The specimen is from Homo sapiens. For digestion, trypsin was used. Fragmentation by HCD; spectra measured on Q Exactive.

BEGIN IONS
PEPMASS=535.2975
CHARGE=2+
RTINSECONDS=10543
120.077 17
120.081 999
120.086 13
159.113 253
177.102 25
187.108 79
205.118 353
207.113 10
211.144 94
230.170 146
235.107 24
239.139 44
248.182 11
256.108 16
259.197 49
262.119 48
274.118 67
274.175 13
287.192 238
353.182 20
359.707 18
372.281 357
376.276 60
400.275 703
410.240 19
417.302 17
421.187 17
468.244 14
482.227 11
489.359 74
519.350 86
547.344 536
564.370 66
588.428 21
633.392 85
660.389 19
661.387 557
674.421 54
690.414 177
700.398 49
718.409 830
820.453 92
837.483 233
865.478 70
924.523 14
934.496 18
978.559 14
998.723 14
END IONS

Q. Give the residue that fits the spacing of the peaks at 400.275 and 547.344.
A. A residue mass of 147.068, that of phenylalanine (F), matches the observed gap of 147.069.

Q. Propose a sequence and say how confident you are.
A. (+229.16)-GIFNGFSV
Conf.: confident

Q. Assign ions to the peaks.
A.
m/z 205.118: y(2)
m/z 287.192: b(1)
m/z 400.275: b(2)
m/z 547.344: b(3)
m/z 661.387: b(4)
m/z 718.409: b(5)
m/z 865.478: b(6)
m/z 187.108: y(2)-H2O
m/z 700.398: b(5)-H2O
m/z 934.496: b(7)-H2O
m/z 259.197: a(1)
m/z 372.281: a(2)
m/z 519.350: a(3)
m/z 633.392: a(4)
m/z 690.414: a(5)
m/z 837.483: a(6)
m/z 207.113: internal FS-CO
m/z 235.107: internal FS
m/z 262.119: internal FN
m/z 120.081: F immonium
m/z 230.170: tag ion

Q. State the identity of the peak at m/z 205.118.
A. That's y(2) at m/z 205.118, in other words the last 2 residues (SV), charge 1+.

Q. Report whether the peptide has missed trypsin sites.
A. No, none.

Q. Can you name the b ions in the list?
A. b1, b2, b3, b4, b5 and b6.

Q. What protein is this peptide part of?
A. Solute carrier family 25 member 3 (SLC25A3, Q00325), residues 102 to 109.